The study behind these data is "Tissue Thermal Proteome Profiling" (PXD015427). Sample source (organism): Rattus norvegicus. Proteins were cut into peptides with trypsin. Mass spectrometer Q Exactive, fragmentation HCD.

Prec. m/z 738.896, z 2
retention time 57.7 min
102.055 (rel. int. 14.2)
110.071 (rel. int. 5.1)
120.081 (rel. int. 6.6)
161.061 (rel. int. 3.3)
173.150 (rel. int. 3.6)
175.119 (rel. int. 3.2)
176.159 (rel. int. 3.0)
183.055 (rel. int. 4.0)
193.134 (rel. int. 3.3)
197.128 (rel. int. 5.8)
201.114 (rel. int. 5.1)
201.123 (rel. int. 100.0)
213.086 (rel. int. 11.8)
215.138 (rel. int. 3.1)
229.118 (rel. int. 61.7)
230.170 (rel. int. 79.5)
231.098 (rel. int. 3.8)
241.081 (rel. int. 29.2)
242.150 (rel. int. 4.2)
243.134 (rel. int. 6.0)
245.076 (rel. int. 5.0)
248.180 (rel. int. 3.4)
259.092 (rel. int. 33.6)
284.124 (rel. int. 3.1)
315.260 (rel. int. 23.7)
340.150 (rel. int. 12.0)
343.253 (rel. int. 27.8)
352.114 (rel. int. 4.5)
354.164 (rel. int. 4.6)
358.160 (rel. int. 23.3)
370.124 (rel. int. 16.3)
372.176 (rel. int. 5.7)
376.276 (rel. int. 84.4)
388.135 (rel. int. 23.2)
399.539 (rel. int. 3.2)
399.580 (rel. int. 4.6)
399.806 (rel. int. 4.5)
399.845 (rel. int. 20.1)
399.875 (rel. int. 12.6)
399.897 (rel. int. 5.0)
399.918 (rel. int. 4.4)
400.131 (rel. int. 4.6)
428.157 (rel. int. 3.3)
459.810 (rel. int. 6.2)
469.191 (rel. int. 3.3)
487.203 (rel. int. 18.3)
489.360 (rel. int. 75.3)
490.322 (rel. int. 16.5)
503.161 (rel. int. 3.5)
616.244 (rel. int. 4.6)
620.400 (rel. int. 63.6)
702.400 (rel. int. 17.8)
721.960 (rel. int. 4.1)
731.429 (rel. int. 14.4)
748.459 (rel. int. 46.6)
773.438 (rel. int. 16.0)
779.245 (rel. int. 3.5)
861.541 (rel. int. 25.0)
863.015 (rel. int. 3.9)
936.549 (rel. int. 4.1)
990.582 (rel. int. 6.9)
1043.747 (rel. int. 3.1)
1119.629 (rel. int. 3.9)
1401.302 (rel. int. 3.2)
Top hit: DLEEEIQMLK(+229.16) 99%
Modified residues: a TMT 6/10/11-plex tag on K10
Elemental formula: C61[13C]4H110N13[15N]O22S
Intensity explained: 74%
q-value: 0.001
Protein's organism: Rattus norvegicus
Measured neutral mass: 1475.777 Da
Fragment assignments:
102.055 (rel. int. 14.2) = immonium E
110.071 (rel. int. 5.1) = unassigned
120.081 (rel. int. 6.6) = unassigned
161.061 (rel. int. 3.3) = unassigned
173.150 (rel. int. 3.6) = unassigned
175.119 (rel. int. 3.2) = unassigned
176.159 (rel. int. 3.0) = unassigned
183.055 (rel. int. 4.0) = unassigned
193.134 (rel. int. 3.3) = unassigned
197.128 (rel. int. 5.8) = unassigned
201.114 (rel. int. 5.1) = unassigned
201.123 (rel. int. 100.0) = a_2+
213.086 (rel. int. 11.8) = unassigned
215.138 (rel. int. 3.1) = int. LE-CO
229.118 (rel. int. 61.7) = b_2+
230.170 (rel. int. 79.5) = whole tag
231.098 (rel. int. 3.8) = int. EE-CO
241.081 (rel. int. 29.2) = int. EE-H2O
242.150 (rel. int. 4.2) = int. IQ
243.134 (rel. int. 6.0) = int. LE
245.076 (rel. int. 5.0) = unassigned
248.180 (rel. int. 3.4) = unassigned
259.092 (rel. int. 33.6) = int. EE
284.124 (rel. int. 3.1) = unassigned
315.260 (rel. int. 23.7) = unassigned
340.150 (rel. int. 12.0) = b_3-H2O+
343.253 (rel. int. 27.8) = unassigned
352.114 (rel. int. 4.5) = unassigned
354.164 (rel. int. 4.6) = int. LEE-H2O
358.160 (rel. int. 23.3) = b_3+
370.124 (rel. int. 16.3) = int. EEE-H2O
372.176 (rel. int. 5.7) = int. LEE
376.276 (rel. int. 84.4) = y_1+
388.135 (rel. int. 23.2) = int. EEE
399.539 (rel. int. 3.2) = unassigned
399.580 (rel. int. 4.6) = unassigned
399.806 (rel. int. 4.5) = unassigned
399.845 (rel. int. 20.1) = unassigned
399.875 (rel. int. 12.6) = unassigned
399.897 (rel. int. 5.0) = unassigned
399.918 (rel. int. 4.4) = unassigned
400.131 (rel. int. 4.6) = unassigned
428.157 (rel. int. 3.3) = unassigned
459.810 (rel. int. 6.2) = unassigned
469.191 (rel. int. 3.3) = b_4-H2O+
487.203 (rel. int. 18.3) = b_4+
489.360 (rel. int. 75.3) = y_2+
490.322 (rel. int. 16.5) = unassigned
503.161 (rel. int. 3.5) = unassigned
616.244 (rel. int. 4.6) = b_5+
620.400 (rel. int. 63.6) = y_3+
702.400 (rel. int. 17.8) = unassigned
721.960 (rel. int. 4.1) = unassigned
731.429 (rel. int. 14.4) = y_4-NH3+
748.459 (rel. int. 46.6) = y_4+
773.438 (rel. int. 16.0) = unassigned
779.245 (rel. int. 3.5) = unassigned
861.541 (rel. int. 25.0) = y_5+
863.015 (rel. int. 3.9) = unassigned
936.549 (rel. int. 4.1) = unassigned
990.582 (rel. int. 6.9) = y_6+
1043.747 (rel. int. 3.1) = unassigned
1119.629 (rel. int. 3.9) = y_7+
1401.302 (rel. int. 3.2) = unassigned